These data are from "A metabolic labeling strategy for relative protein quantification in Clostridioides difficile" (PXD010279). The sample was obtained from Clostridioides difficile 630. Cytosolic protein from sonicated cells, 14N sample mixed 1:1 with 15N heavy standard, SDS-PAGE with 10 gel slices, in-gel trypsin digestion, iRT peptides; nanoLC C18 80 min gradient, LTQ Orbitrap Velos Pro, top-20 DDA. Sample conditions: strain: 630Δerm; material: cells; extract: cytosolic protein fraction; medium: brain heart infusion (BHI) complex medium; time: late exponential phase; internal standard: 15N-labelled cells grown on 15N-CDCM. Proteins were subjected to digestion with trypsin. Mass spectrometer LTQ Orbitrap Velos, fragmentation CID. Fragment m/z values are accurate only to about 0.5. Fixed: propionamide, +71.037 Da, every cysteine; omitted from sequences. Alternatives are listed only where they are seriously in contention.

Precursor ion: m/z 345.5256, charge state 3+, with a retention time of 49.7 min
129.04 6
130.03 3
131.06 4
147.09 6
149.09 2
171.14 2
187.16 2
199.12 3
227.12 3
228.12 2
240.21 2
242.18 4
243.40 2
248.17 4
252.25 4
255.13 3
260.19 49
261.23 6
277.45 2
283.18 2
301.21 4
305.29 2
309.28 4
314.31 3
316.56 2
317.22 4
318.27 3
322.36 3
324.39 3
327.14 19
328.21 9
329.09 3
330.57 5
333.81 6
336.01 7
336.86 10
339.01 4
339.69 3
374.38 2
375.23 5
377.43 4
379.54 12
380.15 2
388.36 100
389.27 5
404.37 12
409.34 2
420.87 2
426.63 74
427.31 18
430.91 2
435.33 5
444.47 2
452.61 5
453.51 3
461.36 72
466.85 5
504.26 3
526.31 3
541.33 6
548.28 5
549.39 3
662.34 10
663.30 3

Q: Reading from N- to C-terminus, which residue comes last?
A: Lysine, symbol K.

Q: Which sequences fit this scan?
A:
- LNRFEDIK, probability 0.99

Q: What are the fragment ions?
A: 147.09 -> y1, 260.19 -> y2, 375.23 -> y3, 504.26 -> y4, 404.37 -> y6++, 461.36 -> y7++, 388.36 -> b6++, 379.54 -> b6-H2O++ or b6-NH3++

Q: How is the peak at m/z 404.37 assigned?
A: At m/z 404.37 the ion is y6++, which denotes the last 6 residues (RFEDIK), charge 2+.

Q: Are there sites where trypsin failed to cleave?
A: It contains 1, located after R3.

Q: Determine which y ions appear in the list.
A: y1, y2, y3, y4, y6 and y7.